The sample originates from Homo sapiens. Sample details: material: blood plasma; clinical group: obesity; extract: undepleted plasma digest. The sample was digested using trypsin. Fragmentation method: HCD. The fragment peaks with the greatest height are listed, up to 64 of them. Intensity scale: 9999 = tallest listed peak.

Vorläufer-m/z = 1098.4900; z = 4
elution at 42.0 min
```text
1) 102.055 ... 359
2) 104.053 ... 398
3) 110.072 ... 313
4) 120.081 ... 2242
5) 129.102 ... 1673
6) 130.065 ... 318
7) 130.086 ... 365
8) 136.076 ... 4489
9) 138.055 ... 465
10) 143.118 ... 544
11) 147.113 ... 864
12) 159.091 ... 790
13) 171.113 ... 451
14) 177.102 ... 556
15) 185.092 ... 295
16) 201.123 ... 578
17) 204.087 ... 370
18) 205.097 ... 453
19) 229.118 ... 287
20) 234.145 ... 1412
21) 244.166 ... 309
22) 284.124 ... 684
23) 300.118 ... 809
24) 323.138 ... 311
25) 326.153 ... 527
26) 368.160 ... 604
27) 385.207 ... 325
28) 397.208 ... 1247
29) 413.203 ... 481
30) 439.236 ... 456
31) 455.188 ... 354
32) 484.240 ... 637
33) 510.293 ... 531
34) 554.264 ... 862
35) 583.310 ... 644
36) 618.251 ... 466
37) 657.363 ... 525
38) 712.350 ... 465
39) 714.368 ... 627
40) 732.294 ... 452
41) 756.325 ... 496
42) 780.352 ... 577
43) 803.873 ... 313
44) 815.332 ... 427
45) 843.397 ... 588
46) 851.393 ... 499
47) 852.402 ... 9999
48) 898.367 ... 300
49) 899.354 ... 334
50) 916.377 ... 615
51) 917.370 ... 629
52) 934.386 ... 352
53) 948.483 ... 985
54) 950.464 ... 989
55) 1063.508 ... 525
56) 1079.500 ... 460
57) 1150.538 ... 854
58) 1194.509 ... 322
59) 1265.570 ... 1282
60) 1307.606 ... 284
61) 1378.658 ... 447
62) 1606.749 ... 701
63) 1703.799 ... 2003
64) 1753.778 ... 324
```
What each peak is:
852.402  y(15)++
136.076  imm(Y)
120.081  imm(F)
1703.799  y(15)
129.102  y(1)-H2O
234.145  y(2)
1265.570  b(11)
397.208  y(3)
950.464  b(9)
948.483  y(8)
147.113  y(1)
554.264  internal-PPMLD
1150.538  y(10)
300.118  internal-PSD
159.091  imm(W)
1606.749  y(14)
583.310  internal-PSDIAV
484.240  internal-PSDIA
368.160  b(3)
843.397  y(15)-H2O++
201.123  internal-DI-CO
780.352  b(7)
177.102  a(2)
143.118  internal-AV-CO
510.293  y(4)
326.153  internal-PPM
657.363  y(5)
1063.508  y(9)
851.393  b(8)
413.203  internal-PSDI
618.251  internal-PENNY
1079.500  b(10)
439.236  internal-PPML
205.097  b(2)
732.294  internal-PENNYN
171.113  internal-AV
1378.658  y(12)
104.053  imm(M)
130.086  y(1)-NH3
102.055  imm(E)
455.188  internal-PENN
1753.778  b(16)
803.873  y(14)++
185.092  internal-PS
229.118  internal-DI
Candidate: GFYPSDIAVEWESSGQPENNYNTTPPMLDSDGSFFLYSK isolated at M+1, 40% or GFYPSDIAVEWESSGQPENN(deam)YNTTPPMLDSDGSFFLYSK, 15% or GFYPSDIAVEWESSGQPEN(deam)NYNTTPPMLDSDGSFFLYSK, 15% or GFYPSDIAVEWESSGQPENNYN(deam)TTPPMLDSDGSFFLYSK, 15%
Protein's organism: Homo sapiens | Neutral mass: 4389.931 Da (M+1 peak)